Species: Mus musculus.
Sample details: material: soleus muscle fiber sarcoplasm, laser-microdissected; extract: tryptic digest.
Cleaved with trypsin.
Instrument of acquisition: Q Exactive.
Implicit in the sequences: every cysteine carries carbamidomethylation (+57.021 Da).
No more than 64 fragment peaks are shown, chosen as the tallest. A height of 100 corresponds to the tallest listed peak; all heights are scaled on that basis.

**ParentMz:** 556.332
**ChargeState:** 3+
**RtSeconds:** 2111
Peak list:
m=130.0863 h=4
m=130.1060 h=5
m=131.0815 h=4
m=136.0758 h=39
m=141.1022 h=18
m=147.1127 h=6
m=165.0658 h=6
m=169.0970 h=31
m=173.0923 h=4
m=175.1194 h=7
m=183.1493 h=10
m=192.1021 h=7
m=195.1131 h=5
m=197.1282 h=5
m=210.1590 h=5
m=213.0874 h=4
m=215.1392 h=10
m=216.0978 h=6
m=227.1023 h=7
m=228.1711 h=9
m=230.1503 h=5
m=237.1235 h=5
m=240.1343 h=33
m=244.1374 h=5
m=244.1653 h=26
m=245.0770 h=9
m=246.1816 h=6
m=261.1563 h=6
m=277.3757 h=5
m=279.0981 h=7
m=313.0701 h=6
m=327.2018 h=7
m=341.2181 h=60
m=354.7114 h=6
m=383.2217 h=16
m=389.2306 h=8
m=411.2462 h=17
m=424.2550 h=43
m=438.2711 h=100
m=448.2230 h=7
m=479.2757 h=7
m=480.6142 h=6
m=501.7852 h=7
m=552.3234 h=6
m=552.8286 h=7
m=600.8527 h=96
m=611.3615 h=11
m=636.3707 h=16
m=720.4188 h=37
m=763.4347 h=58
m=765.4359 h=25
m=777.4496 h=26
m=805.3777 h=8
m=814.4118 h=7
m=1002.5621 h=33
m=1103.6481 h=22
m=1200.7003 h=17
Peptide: KVPAAPPTKPEIPPPK
Certainty: secure
Bonds covered: 9 of 15; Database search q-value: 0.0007; Residues whose order the peaks leave open: K1-V2, P3-A4, P7-K9, P10-I12
Peak assignments: y1+ +K at 147.1127, y2+ +P at 244.1653, y3+ +P at 341.2181, y4+ +P at 438.2711, y7+ +PEI at 777.4496, y7++ at 389.2306, y10+ +PTK at 1103.6481, y10++ at 552.3234, y11+ +P at 1200.7003, y11++ at 600.8527, y12++ +A at 636.3707, y14++ +PA at 720.4188, y14+++ at 480.6142, b2+ +KV at 228.1711, y1-NH3+ at 130.0863, b2-H2O+ at 210.1590, int. PA-CO at 141.1022, int. PA at 169.0970, int. PP at 195.1131, int. VP at 197.1282, int. PE at 227.1023, int. TK at 230.1503, int. PAA at 240.1343, int. PTK at 327.2018, int. PPTK at 424.2550, y10++ isotope at 552.8286